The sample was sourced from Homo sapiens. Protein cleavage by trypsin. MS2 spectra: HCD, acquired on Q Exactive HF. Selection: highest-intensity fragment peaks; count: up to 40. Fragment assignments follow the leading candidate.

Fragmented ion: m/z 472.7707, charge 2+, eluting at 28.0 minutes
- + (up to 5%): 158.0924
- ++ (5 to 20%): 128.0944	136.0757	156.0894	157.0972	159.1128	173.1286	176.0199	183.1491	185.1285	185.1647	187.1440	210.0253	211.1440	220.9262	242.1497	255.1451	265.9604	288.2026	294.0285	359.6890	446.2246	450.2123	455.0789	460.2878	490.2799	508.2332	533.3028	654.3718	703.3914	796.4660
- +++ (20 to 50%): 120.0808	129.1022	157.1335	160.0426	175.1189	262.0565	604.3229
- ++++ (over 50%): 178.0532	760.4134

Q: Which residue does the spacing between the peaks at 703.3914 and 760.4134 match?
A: The match is glycine (G): gap 57.0220, residue mass 57.0215.

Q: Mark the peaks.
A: 175.12 [y1 +R] | 288.20 [y2 +L] | 490.28 [y4 +AM] | 604.32 [y5 +N] | 703.39 [y6 +V] | 760.41 [y7 +G] | 185.13 [b2 +AL] | 242.15 [b3 +G] | 158.09 [y1-NH3] | 157.13 [a2]

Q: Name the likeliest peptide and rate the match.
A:
1. ALGVNAMLR [almost certain, 99%]

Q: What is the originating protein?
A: Cellular retinoic acid-binding protein 1 (CRABP1, P29762), residues 22 to 30.

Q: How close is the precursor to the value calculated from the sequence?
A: m/z (calc) = 472.7709; error = -0.5 ppm.

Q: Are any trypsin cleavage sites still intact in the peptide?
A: Count: 0.

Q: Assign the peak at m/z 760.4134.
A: The ion observed at m/z 760.4134 is y7. It represents the last 7 residues (GVNAMLR), charge 1+.